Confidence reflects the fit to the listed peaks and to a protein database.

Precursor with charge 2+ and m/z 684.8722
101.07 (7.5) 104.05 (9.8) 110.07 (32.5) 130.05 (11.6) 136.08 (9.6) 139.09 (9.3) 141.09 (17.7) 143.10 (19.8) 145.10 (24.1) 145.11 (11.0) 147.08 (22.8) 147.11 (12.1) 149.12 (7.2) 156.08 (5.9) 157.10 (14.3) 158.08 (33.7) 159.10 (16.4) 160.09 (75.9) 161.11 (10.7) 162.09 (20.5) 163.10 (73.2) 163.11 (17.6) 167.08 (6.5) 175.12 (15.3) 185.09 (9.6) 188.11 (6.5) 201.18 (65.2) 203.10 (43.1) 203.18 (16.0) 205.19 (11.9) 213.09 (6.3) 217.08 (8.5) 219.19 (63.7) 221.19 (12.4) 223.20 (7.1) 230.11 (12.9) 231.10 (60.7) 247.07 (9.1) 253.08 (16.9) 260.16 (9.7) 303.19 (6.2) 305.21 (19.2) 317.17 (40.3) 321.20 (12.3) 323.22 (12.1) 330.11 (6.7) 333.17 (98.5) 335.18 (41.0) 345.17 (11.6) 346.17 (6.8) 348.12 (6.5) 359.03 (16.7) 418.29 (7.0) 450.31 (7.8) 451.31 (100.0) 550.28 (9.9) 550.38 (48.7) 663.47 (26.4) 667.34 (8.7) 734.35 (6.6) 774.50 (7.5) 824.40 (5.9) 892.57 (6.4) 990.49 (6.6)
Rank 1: TEMDTQLVK[iTRAQ8plex], 99%
Error: +1.8 ppm; Intensity explained: 26%; Protein match: T-complex protein 1 subunit zeta (C7M84_002812, A0A423TPV2); Organism: Penaeus vannamei
Fragment assignments:
| m/z | ion |
|---|---|
| 451.31 | y_1 |
| 550.38 | y_2 |
| 663.47 | y_3 |
| 892.57 | y_5 |
| 231.10 | b_2 |
| 774.50 | y_4-NH3 |
| 213.09 | b_2-H2O |
| 203.10 | a_2 |
| 330.11 | int MDT-H2O |
| 348.12 | int MDT |
| 101.07 | immonium Q |
| 104.05 | immonium M |
| 305.21 | intact tag |

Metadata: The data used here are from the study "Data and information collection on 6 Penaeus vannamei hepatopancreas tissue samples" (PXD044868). Sample species: Penaeus vannamei. Experimental condition: material: hepatopancreas; treatment: white spot syndrome virus infection; time: 12 h post infection. Proteins were subjected to digestion with trypsin. These spectra were measured on Q Exactive HF.